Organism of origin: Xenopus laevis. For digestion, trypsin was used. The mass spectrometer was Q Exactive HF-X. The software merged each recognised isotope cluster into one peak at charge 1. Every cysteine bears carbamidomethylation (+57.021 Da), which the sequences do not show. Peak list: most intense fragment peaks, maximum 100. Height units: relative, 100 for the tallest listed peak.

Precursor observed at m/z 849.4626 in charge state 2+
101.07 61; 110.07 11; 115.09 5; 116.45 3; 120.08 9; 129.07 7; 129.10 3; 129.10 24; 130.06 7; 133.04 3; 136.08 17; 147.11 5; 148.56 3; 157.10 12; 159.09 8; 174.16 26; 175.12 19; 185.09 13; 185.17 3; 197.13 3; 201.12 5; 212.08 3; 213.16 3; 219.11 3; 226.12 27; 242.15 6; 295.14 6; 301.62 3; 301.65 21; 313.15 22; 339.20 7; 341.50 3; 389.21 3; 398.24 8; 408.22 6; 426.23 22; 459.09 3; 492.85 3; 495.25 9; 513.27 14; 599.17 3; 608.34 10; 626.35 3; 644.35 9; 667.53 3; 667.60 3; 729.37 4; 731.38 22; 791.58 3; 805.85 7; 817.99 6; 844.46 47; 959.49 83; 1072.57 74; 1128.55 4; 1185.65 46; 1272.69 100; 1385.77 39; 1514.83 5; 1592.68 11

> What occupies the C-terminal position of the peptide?
Arginine [R].

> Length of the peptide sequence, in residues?
Its length is 15 residues.

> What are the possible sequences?
SPQLSLIDLSNNQIR
Match probability: 99%

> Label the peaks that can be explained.
immonium Q	101.07
a2	157.10
y1	175.12
b2	185.09
LS internal	201.12
PQ internal	226.12
QL internal	242.15
b3-H2O	295.14
b3	313.15
PQL internal	339.20
a4	398.24
b4-H2O	408.22
b4	426.23
b5-H2O	495.25
b5	513.27
b6-H2O	608.34
b6	626.35
y5	644.35
y6	731.38
y7	844.46
y8	959.49
y9	1072.57
y10	1185.65
y11	1272.69
y12	1385.77